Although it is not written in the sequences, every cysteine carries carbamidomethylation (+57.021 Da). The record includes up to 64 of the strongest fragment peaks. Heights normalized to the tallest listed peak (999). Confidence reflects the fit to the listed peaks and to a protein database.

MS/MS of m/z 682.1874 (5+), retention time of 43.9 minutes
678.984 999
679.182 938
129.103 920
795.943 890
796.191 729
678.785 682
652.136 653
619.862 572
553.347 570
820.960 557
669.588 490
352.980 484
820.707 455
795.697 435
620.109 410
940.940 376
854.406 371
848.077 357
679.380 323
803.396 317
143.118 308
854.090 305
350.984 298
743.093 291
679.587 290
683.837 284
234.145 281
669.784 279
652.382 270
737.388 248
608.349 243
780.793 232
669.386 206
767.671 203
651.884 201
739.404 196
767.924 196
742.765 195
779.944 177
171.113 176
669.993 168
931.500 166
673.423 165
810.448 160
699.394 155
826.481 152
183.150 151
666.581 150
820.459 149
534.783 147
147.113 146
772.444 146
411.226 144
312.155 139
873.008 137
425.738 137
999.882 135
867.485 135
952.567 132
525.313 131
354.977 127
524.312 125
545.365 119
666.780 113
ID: KVLAM[Oxidation]EDKHIIQLQSIKEEKDQLQVLVSK (0.90)
Mods: oxidation on M5
Calculated mass: 3405.8905 Da
Precursor mass error: +3.0 ppm
Cleavages seen: 9 of 28
Taxon: Homo sapiens
Fragment matches: 129.103 = y1-H2O; 147.113 = y1; 234.145 = y2; 534.783 = b9^2; 545.365 = y5; 669.386 = precursor-CH4SO^5; 669.588 = precursor-CH4SO^5 iso1; 669.784 = precursor-CH4SO^5 iso2; 673.423 = y6; 678.785 = precursor-NH3^5; 678.984 = precursor-NH3^5 iso1; 679.182 = precursor-NH3^5 iso2; 679.380 = precursor-NH3^5 iso3; 699.394 = y12-H2O^2; 739.404 = b7-CH4SO; 742.765 = y19^3; 743.093 = y19^3 iso1; 772.444 = y13^2; 803.396 = b7; 820.459 = y14-NH3^2; 931.500 = b8

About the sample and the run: The sample was sourced from Homo sapiens. Protein cleavage by trypsin. Method used for fragmentation: HCD.